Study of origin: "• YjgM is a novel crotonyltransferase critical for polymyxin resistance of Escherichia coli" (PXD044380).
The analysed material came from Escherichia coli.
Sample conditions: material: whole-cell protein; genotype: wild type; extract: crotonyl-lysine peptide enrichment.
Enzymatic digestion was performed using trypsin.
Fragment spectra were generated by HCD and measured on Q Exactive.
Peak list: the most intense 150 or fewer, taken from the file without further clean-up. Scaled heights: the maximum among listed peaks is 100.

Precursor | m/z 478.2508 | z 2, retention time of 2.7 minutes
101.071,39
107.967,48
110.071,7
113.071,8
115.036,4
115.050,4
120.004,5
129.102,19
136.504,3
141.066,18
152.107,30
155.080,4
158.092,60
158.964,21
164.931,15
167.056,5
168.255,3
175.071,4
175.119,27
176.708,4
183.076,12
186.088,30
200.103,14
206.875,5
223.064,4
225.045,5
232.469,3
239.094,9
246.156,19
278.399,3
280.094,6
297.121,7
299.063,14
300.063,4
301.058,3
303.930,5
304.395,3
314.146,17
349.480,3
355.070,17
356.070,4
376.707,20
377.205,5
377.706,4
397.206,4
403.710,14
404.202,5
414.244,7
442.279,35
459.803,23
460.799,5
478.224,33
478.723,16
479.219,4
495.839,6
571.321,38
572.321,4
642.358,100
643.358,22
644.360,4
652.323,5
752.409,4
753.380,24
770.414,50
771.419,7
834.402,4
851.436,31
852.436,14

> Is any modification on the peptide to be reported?
Yes. Present: crotonylation on K6.

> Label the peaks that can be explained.
175.119 y1+
246.156 y2+
442.279 y3+
571.321 y4+
642.358 y5+
770.414 y6+
186.088 b2+
314.146 b3+
752.409 y6-H2O+
376.707 y6-H2O++
297.121 b3-NH3+
158.092 a2+
200.103 internal AQ
397.206 internal AEK[Crotonyl]
101.071 imm(Q)
572.321 y4+ isotope
643.358 y5+ isotope
644.360 y5+ 2nd isotope
771.419 y6+ isotope

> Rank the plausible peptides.
NAQAEK[Crotonyl]AR (confidence 99%)

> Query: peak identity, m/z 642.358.
The identity of the m/z 642.358 peak is y5+: the last 5 residues (AEKAR), charge 1+.